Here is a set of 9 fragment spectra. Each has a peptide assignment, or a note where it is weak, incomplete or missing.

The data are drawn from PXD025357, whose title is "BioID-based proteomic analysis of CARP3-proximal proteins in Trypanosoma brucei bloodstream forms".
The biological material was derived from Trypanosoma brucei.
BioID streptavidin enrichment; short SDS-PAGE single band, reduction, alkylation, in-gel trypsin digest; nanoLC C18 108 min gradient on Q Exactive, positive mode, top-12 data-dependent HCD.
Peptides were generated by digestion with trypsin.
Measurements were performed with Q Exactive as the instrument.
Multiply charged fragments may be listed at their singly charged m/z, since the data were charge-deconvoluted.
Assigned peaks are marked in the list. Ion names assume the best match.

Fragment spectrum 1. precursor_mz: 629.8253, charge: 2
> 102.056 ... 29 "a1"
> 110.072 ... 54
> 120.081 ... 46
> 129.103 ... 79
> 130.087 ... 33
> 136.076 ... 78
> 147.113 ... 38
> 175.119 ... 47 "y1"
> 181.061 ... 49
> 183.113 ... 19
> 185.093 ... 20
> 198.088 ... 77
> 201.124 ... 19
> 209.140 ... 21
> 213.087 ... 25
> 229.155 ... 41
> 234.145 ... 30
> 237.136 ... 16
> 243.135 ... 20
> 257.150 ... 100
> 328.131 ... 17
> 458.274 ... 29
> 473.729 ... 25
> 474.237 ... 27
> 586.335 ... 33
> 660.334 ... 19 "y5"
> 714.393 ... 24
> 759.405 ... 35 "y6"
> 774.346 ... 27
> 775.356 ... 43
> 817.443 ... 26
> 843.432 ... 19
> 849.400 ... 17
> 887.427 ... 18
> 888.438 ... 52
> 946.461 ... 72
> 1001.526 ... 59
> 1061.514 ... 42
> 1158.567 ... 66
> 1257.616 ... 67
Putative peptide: EAAAGVVLDEQR isolated at M+1
Match confidence: toss-up

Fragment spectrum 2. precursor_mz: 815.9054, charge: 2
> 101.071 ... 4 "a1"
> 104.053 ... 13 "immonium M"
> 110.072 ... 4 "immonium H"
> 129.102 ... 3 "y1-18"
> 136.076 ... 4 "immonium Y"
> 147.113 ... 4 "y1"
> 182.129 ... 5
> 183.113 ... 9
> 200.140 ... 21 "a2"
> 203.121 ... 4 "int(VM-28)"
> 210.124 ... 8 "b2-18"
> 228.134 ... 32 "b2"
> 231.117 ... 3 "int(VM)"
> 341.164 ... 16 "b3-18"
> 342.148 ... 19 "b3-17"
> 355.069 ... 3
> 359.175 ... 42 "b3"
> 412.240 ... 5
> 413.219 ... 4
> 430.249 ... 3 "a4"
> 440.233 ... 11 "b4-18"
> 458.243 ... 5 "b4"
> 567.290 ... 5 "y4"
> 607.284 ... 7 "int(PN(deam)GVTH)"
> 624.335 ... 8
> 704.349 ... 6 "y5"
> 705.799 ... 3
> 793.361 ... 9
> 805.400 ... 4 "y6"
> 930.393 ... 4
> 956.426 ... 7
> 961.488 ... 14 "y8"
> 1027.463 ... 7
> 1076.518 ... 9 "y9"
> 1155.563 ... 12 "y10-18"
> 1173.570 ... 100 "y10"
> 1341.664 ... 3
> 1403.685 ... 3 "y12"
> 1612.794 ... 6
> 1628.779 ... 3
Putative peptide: QVMVPN(deam)GVTHWYAK
Match confidence: near certain

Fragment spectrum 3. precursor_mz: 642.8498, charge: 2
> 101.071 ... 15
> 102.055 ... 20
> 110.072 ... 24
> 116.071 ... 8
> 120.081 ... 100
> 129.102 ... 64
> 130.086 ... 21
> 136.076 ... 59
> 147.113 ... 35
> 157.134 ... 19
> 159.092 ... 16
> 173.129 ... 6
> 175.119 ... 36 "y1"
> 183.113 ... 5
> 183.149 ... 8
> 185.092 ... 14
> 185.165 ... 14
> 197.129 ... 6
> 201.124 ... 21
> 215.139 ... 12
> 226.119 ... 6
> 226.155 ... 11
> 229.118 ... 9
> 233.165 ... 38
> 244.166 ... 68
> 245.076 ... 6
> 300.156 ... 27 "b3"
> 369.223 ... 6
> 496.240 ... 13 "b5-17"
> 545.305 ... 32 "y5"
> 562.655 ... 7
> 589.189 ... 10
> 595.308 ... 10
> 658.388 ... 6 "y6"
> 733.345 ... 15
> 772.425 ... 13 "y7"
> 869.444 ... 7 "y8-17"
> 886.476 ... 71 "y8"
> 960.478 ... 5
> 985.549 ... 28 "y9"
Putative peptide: ADLVNNLGT(fo)IAR
Match confidence: very likely

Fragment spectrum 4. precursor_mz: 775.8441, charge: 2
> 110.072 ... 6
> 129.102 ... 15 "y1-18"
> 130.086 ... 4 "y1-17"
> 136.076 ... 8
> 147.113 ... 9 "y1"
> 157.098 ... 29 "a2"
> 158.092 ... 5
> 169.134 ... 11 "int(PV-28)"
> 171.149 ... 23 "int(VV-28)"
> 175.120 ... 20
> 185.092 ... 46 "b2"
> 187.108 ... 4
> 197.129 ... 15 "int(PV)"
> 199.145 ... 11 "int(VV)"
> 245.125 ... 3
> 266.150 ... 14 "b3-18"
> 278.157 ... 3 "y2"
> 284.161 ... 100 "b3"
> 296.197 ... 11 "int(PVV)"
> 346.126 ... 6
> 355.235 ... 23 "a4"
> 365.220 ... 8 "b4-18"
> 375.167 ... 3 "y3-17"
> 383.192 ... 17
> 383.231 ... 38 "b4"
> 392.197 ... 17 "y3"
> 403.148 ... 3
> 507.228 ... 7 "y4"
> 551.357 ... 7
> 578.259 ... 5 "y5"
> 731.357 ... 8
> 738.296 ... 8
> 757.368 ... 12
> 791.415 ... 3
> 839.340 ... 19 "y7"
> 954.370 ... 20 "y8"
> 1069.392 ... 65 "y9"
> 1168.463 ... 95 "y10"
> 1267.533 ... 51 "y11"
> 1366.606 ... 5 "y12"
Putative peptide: SPVVVDDSC(pam)ADNMK
Match confidence: likely

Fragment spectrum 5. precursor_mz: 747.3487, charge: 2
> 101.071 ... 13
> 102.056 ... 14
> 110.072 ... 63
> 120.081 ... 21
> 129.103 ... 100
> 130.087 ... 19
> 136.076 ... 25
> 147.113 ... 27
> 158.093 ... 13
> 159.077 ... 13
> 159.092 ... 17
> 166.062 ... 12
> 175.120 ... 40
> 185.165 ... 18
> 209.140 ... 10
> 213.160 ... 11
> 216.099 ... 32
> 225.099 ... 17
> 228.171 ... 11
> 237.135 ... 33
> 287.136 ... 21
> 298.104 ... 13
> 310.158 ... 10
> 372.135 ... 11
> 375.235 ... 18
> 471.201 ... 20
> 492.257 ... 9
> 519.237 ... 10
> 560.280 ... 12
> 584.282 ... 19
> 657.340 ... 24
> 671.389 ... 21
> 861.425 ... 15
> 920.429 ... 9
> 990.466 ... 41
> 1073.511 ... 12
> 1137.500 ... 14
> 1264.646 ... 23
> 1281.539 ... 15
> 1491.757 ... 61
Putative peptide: unassigned

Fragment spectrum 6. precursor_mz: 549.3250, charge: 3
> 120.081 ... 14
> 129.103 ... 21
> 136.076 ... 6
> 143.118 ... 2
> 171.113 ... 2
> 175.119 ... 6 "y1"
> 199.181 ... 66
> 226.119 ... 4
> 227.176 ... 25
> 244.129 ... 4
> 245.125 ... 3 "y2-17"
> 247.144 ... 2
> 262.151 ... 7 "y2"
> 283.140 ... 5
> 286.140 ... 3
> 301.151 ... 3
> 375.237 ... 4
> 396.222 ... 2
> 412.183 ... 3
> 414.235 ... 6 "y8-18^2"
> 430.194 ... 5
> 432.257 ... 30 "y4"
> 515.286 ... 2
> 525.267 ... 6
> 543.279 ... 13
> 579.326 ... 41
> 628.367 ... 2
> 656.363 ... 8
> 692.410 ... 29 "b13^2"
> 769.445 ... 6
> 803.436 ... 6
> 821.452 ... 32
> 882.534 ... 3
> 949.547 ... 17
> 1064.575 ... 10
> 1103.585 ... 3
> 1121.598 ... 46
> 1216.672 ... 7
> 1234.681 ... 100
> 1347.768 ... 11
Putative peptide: ISSLRRSLSNVVASR isolated at M+1
Match confidence: toss-up
Other contenders: MGLRIPKASIAVFSR, long shot
More than one peptide fits the precursor and some of the fragments.

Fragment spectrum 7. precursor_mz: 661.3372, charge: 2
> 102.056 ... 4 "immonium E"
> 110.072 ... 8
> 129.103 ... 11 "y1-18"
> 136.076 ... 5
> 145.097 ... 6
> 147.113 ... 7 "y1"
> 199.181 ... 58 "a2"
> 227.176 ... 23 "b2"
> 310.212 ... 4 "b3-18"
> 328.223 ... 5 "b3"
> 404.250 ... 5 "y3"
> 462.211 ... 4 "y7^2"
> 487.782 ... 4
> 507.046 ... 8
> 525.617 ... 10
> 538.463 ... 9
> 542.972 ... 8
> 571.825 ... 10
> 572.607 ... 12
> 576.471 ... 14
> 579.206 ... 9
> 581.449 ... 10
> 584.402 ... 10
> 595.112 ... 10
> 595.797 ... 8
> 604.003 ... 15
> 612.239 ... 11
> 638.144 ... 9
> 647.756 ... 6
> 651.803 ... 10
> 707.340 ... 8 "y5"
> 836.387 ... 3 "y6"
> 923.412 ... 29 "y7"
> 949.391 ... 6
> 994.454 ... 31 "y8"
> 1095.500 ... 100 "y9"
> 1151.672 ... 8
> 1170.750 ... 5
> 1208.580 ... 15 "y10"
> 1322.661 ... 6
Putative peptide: IITASEC(cam)E(me)KEK
Match confidence: likely

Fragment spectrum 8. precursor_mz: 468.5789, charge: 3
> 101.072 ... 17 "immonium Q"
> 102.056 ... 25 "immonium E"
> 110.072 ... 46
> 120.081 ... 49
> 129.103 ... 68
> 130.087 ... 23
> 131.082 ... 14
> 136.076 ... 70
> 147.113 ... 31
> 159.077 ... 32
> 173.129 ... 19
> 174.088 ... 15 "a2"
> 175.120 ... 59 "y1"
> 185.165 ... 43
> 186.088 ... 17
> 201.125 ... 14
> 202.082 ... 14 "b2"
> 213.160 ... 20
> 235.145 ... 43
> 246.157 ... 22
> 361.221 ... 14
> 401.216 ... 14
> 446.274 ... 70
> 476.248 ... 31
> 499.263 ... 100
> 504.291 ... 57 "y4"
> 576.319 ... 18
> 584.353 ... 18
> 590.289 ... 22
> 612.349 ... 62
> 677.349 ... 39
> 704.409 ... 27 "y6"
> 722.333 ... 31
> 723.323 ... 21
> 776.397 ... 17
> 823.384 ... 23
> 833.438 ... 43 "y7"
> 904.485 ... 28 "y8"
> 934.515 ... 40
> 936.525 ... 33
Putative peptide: NSGQLAESLSGK(cam)R
Match confidence: likely

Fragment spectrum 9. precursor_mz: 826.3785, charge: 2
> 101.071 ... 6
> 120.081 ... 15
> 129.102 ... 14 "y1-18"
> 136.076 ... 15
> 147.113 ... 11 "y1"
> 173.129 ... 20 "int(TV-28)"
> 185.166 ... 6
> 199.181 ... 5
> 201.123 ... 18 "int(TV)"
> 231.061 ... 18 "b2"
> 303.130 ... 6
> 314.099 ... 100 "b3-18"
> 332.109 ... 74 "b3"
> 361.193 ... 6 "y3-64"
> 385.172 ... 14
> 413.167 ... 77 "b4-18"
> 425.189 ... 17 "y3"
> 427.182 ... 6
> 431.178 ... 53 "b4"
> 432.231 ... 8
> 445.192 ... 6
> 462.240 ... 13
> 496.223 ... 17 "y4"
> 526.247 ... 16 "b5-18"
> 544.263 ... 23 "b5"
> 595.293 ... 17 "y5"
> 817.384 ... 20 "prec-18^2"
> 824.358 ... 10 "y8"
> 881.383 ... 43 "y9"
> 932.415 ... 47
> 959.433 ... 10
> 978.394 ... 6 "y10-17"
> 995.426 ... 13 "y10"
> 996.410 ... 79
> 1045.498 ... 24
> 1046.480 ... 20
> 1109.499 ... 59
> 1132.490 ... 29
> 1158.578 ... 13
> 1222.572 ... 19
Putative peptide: DDTVLLNGGGDVAMM(ox)K
Match confidence: toss-up
Other contenders: DDTVLLNGGGDVAM(ox)MK, toss-up
Too few site-determining ions to place the modification firmly.